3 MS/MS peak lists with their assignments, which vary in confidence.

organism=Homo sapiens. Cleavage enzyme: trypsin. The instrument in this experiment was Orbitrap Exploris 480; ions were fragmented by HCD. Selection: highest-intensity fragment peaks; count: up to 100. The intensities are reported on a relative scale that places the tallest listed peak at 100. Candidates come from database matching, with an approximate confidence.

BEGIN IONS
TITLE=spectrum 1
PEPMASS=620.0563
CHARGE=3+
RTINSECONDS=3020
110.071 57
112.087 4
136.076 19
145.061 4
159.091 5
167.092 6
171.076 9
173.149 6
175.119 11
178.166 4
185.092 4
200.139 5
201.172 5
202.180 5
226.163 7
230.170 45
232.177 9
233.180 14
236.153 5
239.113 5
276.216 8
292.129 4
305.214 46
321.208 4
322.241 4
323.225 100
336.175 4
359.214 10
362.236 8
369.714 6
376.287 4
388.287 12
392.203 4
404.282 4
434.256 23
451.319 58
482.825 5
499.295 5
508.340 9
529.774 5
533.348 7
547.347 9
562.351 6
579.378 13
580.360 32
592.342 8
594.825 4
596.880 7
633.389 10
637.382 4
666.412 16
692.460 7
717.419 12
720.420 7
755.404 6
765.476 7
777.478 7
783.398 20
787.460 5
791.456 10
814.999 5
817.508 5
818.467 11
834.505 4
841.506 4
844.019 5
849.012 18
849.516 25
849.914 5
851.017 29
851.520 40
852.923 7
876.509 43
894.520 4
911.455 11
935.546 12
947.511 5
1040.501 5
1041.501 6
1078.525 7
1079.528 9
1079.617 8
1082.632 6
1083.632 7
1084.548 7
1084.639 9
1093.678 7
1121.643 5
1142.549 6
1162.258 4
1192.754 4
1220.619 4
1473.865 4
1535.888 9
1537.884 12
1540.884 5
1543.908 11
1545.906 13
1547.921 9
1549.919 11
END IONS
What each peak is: y1 = 451.319, y1^2 = 226.163, y2 = 579.378, y3 = 666.412, y4 = 765.476, y5 = 894.520, y7 = 1121.643, b3^2 = 482.825, b4 = 1093.678, b4^2 = 547.347, b5 = 1192.754, b5^2 = 596.880, y2-NH3 = 562.351, y5-H2O = 876.509, whole tag = 305.214
Leading candidate: (tmtpro)-K(tmtpro)LNEVSQK(tmtpro) [99%]

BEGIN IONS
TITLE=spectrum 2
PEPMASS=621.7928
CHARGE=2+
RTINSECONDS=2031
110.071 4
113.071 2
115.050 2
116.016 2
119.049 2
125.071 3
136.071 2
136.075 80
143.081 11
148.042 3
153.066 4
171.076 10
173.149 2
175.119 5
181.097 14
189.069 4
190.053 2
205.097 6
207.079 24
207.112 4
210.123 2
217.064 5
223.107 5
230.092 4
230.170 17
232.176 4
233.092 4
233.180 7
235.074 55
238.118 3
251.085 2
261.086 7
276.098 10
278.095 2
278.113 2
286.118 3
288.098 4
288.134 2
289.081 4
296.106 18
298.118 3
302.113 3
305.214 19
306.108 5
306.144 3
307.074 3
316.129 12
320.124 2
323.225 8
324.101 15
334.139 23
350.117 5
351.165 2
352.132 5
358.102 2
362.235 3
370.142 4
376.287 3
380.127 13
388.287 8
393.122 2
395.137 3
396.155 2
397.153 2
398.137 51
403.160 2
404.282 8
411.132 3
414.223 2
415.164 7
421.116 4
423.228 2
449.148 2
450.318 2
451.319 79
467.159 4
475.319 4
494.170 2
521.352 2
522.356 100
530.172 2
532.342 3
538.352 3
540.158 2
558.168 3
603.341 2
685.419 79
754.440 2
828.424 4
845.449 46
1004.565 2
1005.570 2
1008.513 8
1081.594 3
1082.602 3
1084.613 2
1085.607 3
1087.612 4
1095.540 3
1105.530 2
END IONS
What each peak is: y1 = 451.319, y2 = 522.356, y3 = 685.419, y4 = 845.449, y4^2 = 423.228, y5 = 1008.513, y6 = 1095.540, b2 = 235.074, b3 = 398.137, b4 = 558.168, y4-NH3 = 828.424, b2-CH4SO = 171.076, b2-H2O = 217.064, b3-CH4SO = 334.139, b3-H2O = 380.127, b4-CH4SO = 494.170, b4-H2O = 540.158, a2 = 207.079, a3 = 370.142, a4 = 530.172, int. YC(cam)-CO = 296.106, int. YC(cam) = 324.101, int. SYC(cam)-H2O = 393.122, int. C(cam)YA = 395.137, int. SYC(cam) = 411.132, immonium Y = 136.075, whole tag = 305.214
Leading candidate: M(ox)SYC(cam)YAK(tmtpro) [99%]

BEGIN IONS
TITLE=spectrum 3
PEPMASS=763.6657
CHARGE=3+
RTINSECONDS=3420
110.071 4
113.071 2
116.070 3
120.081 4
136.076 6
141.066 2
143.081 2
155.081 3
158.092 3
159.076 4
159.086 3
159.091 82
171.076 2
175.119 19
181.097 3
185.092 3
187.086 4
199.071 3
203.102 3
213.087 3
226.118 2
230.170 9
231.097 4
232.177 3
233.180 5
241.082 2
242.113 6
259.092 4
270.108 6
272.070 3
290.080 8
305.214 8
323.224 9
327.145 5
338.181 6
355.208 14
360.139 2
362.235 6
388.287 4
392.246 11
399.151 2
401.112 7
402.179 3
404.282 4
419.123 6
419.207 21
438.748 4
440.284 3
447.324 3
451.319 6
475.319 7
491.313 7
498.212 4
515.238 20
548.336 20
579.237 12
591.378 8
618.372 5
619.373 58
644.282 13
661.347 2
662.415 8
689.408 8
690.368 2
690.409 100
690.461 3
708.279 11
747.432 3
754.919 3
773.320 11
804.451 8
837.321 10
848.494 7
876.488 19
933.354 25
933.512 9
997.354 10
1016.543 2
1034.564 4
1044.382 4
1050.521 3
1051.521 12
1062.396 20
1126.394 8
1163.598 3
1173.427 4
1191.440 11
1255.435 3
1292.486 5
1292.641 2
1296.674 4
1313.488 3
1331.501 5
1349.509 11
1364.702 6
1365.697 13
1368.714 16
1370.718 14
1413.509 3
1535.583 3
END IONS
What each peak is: y1 = 175.119, y3 = 419.207, y4 = 579.237, y5 = 708.279, y6 = 837.321, y7 = 997.354, y8 = 1126.394, y9 = 1255.435, y11 = 1413.509, b1 = 392.246, b2 = 491.313, b3 = 548.336, b4 = 619.373, b5 = 690.409, b6 = 876.488, b7 = 933.512, b8 = 1034.564, b9 = 1163.598, b10 = 1292.641, y1-NH3 = 158.092, y3-CH4SO = 355.208, y3-NH3 = 402.179, y4-CH4SO = 515.238, y5-CH4SO = 644.282, y6-CH4SO = 773.320, y7-CH4SO = 933.354, y8-CH4SO = 1062.396, y9-CH4SO = 1191.440, y10-CH4SO = 1292.486, y11-CH4SO = 1349.509, y12-CH4SO = 1535.583, b8-H2O = 1016.543, a4 = 591.378, a5 = 662.415, a6 = 848.494, int. GT-H2O = 141.066, int. AA = 143.081, int. GT = 159.076, int. TE-CO = 203.102, int. TE-H2O = 213.087, int. TE = 231.097, int. EE-H2O = 241.082, int. EE = 259.092, int. EC(cam)-H2O = 272.070, int. EC(cam) = 290.080, int. TEE = 360.139, int. EEC(cam)-H2O = 401.112, int. EEC(cam) = 419.123, immonium W = 159.091, whole tag = 305.214
Leading candidate: (tmtpro)-SVGAAWGTEEC(cam)EEC(cam)PM(ox)R [65%] / (tmtpro)-SVGAAWGTEEC(cam)EEC(cam)P(ox)MR [35%]